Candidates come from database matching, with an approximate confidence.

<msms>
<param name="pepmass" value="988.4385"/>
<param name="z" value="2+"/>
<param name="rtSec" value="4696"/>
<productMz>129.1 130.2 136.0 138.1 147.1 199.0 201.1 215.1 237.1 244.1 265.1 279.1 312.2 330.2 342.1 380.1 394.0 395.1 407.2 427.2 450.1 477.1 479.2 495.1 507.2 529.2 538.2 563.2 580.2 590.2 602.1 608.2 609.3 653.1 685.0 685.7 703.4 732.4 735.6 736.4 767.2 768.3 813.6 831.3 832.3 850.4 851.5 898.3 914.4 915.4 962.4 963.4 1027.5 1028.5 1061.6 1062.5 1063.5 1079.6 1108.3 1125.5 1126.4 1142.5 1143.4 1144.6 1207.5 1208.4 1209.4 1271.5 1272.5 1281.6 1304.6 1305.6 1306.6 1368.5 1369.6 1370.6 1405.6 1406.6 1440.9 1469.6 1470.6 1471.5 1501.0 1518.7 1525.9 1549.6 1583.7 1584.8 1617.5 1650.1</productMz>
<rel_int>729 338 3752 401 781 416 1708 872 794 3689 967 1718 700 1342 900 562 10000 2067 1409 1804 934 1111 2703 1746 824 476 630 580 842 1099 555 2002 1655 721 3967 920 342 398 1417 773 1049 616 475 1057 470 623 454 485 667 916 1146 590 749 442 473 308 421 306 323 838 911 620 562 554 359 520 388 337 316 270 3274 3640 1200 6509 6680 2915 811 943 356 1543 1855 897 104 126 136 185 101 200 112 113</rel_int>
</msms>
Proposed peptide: YDDITPEDIM[+15.9949]SAAMYPK [0.99]
Formula: C86H130N18O31S2
Calculated monoisotopic mass: 1974.8591 Da
Precursor mass error: +1.7 ppm
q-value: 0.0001
Interpreted peaks: y1-H2O (129.1) | y1 (147.1) | y2 (244.1) | b2 (279.1) | b3 (394.0) | b3 13C (395.1) | y3 (407.2) | a4 (479.2) | b4 (507.2) | y4 (538.2) | a5 (580.2) | b5-H2O (590.2) | b5 (608.2) | y5 (609.3) | y12 2+ (685.0) | y13 2+ (735.6) | y7 (767.2) | y7 13C (768.3) | y8 (914.4) | y9 (1027.5) | y9 13C (1028.5) | y10-NH3 (1125.5) | y10 (1142.5) | y10 13C (1143.4) | b10 (1209.4) | y11 (1271.5) | y11 13C (1272.5) | y12 (1368.5) | y12 13C (1369.6) | y13 (1469.6)

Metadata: Sample species: Xenopus laevis. Experimental condition: material: egg extract; extract: biotinylated H3.3 N-terminal tail peptide pull-down, streptavidin beads. Protein cleavage by trypsin. Measured on Orbitrap Fusion (HCD). Fragments were measured at unit resolution, so match them within 0.5 m/z.